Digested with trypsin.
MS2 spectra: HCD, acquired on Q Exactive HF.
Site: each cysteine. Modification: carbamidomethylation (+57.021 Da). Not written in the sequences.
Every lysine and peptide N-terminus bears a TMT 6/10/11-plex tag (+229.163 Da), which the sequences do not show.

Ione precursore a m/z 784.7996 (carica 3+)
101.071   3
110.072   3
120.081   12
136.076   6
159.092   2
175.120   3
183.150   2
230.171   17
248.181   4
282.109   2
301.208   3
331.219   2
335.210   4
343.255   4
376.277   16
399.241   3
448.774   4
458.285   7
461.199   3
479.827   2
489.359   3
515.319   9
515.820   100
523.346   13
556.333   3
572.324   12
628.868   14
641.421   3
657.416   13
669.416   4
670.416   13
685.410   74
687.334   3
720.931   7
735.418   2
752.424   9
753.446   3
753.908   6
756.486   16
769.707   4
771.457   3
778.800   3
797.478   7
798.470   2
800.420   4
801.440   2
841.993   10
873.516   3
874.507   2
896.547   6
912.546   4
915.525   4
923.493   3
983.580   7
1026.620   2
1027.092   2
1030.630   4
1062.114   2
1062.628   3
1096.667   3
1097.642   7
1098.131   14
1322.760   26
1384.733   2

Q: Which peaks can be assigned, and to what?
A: F immonium 120.08; cleaved tag 230.17; b1 301.21; y1 376.28; b6(2+) 515.82; y2 523.35; b8(2+) 628.87; y3 670.42; b9(2+) 685.41; b10(2+) 720.93; precursor-H2O(3+) 778.80; b12(2+) 841.99; y5 912.55; b13(2+) 915.53; y6 983.58; b6 1030.63; y7 1096.67; y9 1322.76

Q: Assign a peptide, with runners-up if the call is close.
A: AGSLKDPEIAELFFK (confidence 0.99)

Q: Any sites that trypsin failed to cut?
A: The peptide has 1, after K5.

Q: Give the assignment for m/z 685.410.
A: Peak m/z 685.410 -> b9(2+): the first 9 residues (AGSLKDPEI), charge 2+.

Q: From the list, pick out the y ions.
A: y1, y2, y3, y5, y6, y7 and y9.